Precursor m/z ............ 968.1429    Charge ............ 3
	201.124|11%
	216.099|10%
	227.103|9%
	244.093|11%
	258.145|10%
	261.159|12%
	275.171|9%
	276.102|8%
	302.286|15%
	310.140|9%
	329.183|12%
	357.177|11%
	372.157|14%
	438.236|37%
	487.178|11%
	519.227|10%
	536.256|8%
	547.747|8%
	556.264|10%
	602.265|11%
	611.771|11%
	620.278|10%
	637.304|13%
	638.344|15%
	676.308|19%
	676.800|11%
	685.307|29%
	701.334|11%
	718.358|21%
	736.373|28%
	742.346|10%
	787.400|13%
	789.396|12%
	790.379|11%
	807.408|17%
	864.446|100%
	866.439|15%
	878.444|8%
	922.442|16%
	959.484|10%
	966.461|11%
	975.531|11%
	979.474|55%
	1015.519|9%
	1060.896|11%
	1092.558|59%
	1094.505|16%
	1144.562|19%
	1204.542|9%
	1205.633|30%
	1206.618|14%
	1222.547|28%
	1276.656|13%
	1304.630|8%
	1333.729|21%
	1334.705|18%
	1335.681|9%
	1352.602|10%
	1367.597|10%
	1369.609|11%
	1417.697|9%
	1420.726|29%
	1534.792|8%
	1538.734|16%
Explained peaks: {"y2": 275.171, "y3": 438.236, "y5": 638.344, "y7": 864.446, "y9": 1092.558, "y10": 1205.633, "y13": 1420.726, "b2": 276.102, "b4": 536.256, "b5": 637.304, "b6": 736.373, "b7": 807.408, "b8": 922.442, "b9": 979.474, "b11": 1222.547, "b12": 1369.609, "y2-NH3": 258.145, "b3-NH3": 372.157, "b4-NH3": 519.227, "b5-NH3": 620.278, "b6-H2O": 718.358, "b7-H2O": 789.396, "b7-NH3": 790.379, "b11-H2O": 1204.542, "b12-NH3": 1352.602, "int. TV": 201.124, "int. SGA": 216.099, "int. PE": 227.103, "int. DQ": 244.093, "int. LF": 261.159, "int. LSGA": 329.183}
Possible identities:
1. QM[+15.9949]LFTVAN[+0.9840]GDQFLSGAILDPETVYQK | probable, 95%
Modified residues: oxidation on M2 and deamidation on N8
Elemental formula: C130H200N30O43S
Theoretical neutral mass: 2901.4106 Da
Cleavages seen: 16 of 25
Taxon: Ectocarpus siliculosus
Neutral mass: 2901.407 Da

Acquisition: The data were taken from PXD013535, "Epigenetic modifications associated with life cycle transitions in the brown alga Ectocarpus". Taxon: Ectocarpus siliculosus. Experimental condition: strain: Ec32; material: histones from isolated nuclei; extract: acid-extracted histones, SDS-PAGE gel band, protease digest. The enzyme used for digestion was trypsin. Note that the data were acquired on Q Exactive HF-X with HCD fragmentation.